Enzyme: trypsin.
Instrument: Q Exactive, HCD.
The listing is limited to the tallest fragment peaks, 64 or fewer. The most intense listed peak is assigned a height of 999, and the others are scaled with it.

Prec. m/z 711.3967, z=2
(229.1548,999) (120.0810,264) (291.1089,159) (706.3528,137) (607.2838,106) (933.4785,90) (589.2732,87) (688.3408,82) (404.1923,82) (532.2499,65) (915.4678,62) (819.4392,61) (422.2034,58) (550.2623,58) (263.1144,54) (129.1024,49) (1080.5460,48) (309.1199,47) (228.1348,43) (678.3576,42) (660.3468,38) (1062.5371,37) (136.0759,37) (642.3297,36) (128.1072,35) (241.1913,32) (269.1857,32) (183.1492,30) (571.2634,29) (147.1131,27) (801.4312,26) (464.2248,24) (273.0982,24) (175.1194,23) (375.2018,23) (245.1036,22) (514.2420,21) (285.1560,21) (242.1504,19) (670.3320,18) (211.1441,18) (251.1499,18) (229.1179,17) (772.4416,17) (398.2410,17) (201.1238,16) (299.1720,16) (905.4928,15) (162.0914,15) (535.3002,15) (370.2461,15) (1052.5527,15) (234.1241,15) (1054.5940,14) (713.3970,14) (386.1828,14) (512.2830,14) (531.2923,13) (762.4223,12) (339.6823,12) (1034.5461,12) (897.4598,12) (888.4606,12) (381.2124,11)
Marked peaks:
229.1548: y2
309.1199: b2
422.2034: b3
550.2623: b4
607.2838: b5
706.3528: b6
819.4392: b7
933.4785: b8
1080.5460: b9
211.1441: y2-18
291.1089: b2-18
404.1923: b3-18
532.2499: b4-18
589.2732: b5-18
688.3408: b6-18
801.4312: b7-18
915.4678: b8-18
1062.5371: b9-18
678.3576: a6
1052.5527: a9
228.1348: internal LN
242.1504: internal LQ
251.1499: internal HL
285.1560: internal QGV
299.1720: internal LQG
375.2018: internal LNF
398.2410: internal LQGV
120.0810: imm. F
Top candidate: [+42.0106]-EHLQGVLNFLPL
How sure: 0.90
Also possible: none
Modifications: acetylation on the N-terminus; Formula: C67H104N16O18; Monoisotopic mass: 1420.7715 Da; Error: +5.2 ppm; Measured neutral mass: 1420.779 Da; Residues the ladder does not order: E1-H2, P11-L12